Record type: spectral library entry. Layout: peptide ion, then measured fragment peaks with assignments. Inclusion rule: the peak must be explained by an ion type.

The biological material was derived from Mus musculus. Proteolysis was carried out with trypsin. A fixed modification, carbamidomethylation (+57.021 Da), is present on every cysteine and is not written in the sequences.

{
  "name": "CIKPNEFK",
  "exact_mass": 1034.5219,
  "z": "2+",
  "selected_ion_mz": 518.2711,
  "data": [[634.326,1000,"y5"],[762.415,311,"y6"],[617.307,226,"y5-NH3"],[742.356,198,"b6"],[537.274,193,"y4"],[613.322,139,"b5"],[744.408,133,"y6-H2O"],[724.347,107,"b6-H2O"],[616.307,77,"y5-H2O"],[745.393,72,"y6-NH3"],[725.328,66,"b6-NH3"],[875.493,44,"y7"]]
}
Certainty: firm, 99%

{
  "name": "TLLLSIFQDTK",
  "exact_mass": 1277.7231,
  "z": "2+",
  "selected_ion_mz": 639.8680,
  "data": [[838.424,1000,"y7"],[1064.597,519,"y9"],[951.511,301,"y8"],[820.418,91,"y7-H2O"],[491.243,86,"y4"],[363.190,56,"y3"],[476.257,51,"y8(2+)"],[733.381,45,"y6-H2O"],[328.223,44,"b3"],[504.244,44,"int(IFQD)"],[621.278,44,"y5-NH3"],[230.152,41,"y2-H2O"],[215.140,39,"b2"]]
}
Certainty: firm, 99%

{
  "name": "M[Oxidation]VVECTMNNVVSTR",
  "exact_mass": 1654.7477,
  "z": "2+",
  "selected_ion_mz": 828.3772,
  "data": [[1655.752,1000,"parent"],[462.259,228,"y4"],[1310.584,127,"y11"],[1181.532,126,"y10"],[363.198,98,"y3"],[789.419,90,"y7"],[920.452,84,"y8"],[675.382,73,"y6"],[346.175,67,"y3-NH3"],[1021.506,62,"y9"],[475.221,49,"b4"],[219.112,41,"a2"],[346.184,41,"b3"],[561.332,41,"y5"],[819.859,36,"parent-NH3(2+)"],[705.320,36,"y12(2+)"],[1194.502,34,"b10"]]
}
Certainty: firm, 99%